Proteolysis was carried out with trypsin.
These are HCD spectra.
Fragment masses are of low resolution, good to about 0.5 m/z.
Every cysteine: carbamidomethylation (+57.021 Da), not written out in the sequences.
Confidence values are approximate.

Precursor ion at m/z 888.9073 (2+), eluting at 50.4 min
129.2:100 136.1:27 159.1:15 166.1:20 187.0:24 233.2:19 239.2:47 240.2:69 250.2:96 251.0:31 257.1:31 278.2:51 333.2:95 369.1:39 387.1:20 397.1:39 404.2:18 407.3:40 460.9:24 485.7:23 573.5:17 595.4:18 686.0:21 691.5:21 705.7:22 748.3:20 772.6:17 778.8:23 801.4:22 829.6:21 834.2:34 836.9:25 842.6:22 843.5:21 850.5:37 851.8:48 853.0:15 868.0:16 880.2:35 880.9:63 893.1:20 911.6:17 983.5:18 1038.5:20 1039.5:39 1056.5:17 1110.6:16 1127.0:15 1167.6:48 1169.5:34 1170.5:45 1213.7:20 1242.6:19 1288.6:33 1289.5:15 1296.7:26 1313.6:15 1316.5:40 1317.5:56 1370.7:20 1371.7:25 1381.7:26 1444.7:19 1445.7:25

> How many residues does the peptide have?
Length: 14 residues.

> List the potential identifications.
NYEGAYREWFQKEG
Match confidence: 99%

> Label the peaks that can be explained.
{"y3+": 333.2, "y9+": 1242.6, "y10+": 1313.6, "y11+": 1370.7, "y11++": 686.0, "b2+": 278.2, "b3+": 407.3, "b8+": 983.5, "b9+": 1169.5, "b10+": 1316.5, "b11+": 1444.7, "y2-H2O+": 187.0, "a2+": 250.2, "prec-H2O++": 880.2, "Y immonium": 136.1, "W immonium": 159.1}

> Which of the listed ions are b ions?
b2, b3, b8, b9, b10 and b11.

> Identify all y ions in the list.
y3, y9, y10 and y11.

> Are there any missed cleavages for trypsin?
No cut occurred after R7 and K12, so the count is 2.

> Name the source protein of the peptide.
Rhodanese domain-containing protein (A0A8D0NGJ4), residues 146 to 159; the same sequence is also encoded elsewhere (other genes: 3).